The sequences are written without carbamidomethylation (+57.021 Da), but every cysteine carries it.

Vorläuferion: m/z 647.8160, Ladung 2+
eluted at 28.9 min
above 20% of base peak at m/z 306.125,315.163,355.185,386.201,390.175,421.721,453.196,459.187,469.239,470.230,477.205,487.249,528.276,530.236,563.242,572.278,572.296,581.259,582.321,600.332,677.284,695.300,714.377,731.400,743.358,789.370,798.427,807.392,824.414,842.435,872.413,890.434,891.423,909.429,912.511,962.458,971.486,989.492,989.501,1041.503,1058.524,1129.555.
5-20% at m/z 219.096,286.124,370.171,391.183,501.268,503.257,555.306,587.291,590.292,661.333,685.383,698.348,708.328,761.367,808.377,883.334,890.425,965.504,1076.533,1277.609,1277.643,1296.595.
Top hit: VSQATLNQFSAE (99%)
Modifications: none
Mass error: -2.0 ppm
Share of listed intensity explained: 60%
Bonds covered: 8 of 11
Protein match: TonB-dependent receptor (CCNA_00210, A0A0H3C4Q2)
Taxon: Caulobacter vibrioides
Measured neutral mass: 1293.617 Da
Specificity: one end was not made by the enzyme
Order taken from the database: V1-Q3, A11-E12
What each peak is: 219.096 -> y2 | 306.125 -> y3 | 315.163 -> b3 | 386.201 -> b4 | 390.175 -> int. NQF | 453.196 -> y4 | 469.239 -> b5-H2O | 470.230 -> b5-NH3 | 477.205 -> int. NQFS | 487.249 -> b5 | 503.257 -> int. LNQF | 563.242 -> y5-H2O | 581.259 -> y5 | 582.321 -> b6-H2O | 600.332 -> b6 | 677.284 -> y6-H2O | 695.300 -> y6 | 714.377 -> b7 | 808.377 -> y7 | 824.414 -> b8-H2O | 842.435 -> b8 | 891.423 -> y8-H2O | 909.429 -> y8 | 962.458 -> y9-H2O | 971.486 -> b9-H2O | 989.501 -> b9 | 1058.524 -> b10-H2O | 1076.533 -> b10 | 1129.555 -> b11-H2O

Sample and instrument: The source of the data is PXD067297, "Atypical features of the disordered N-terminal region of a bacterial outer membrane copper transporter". Biological source: Caulobacter vibrioides NA1000. Protease: trypsin. Recorded on timsTOF Pro.